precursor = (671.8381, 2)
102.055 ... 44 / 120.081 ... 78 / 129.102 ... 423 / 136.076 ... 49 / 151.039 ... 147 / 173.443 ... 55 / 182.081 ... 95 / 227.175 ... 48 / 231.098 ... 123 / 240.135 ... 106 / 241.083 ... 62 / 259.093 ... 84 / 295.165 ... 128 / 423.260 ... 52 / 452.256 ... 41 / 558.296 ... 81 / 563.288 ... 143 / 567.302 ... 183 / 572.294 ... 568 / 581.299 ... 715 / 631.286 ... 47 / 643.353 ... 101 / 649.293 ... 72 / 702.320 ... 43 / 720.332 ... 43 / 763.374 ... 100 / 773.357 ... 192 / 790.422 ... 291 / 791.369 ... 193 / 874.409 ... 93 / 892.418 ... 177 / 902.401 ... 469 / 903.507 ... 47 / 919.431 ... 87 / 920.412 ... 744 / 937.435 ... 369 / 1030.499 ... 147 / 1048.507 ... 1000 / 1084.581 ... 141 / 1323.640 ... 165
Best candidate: EEFSRAAEKLY
Assignment confidence: 99%
Molecular formula: C60H91N15O20
Precursor error: +3.8 ppm
Bonds covered: 7 of 10
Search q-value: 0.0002
Source protein: Signal recognition particle 9 kDa protein (SRP9, P49458)
Species: Homo sapiens
Observed mass: 1341.662 Da
Ions assigned: a1 = 102.055; imm F = 120.081; imm Y = 136.076; y1 = 182.081; a2 = 231.098; b2-H2O = 241.083; b2 = 259.093; y2 = 295.165; y3 = 423.260; b10-H2O++ = 572.294; b10++ = 581.299; b5-H2O = 631.286; b5 = 649.293; b6-H2O = 702.320; b6 = 720.332; a7 = 763.374; b7-H2O = 773.357; b7 = 791.369; a8 = 892.418; b8-H2O = 902.401; b8 = 920.412; b9-H2O = 1030.499; b9 = 1048.507; y9 = 1084.581

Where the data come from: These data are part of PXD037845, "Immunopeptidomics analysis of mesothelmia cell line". The sample analysed here came from Homo sapiens. HLA class I immunopeptidome of a patient-derived epithelioid mesothelioma cell line, explored to find candidate tumor antigens (cancer testis antigens, endogenous retrovirus-derived and modified peptides) for vaccines. HLA-I peptides were immunoprecipitated from one cell line and fractionated into 10 pooled RP-HPLC fractions, each analysed by LC-MS/MS. Cryomilled cells lysed in IGEPAL buffer; HLA-I complexes captured with W6/32 antibody, eluted with 10% acetic acid, RP-HPLC fractionated into 48 fractions concatenated to 10; nanoLC C18 Orbitrap Fusion DDA, HCD, no enzyme. Digestion protocol: none (no protease). The spectra were recorded on Orbitrap Fusion.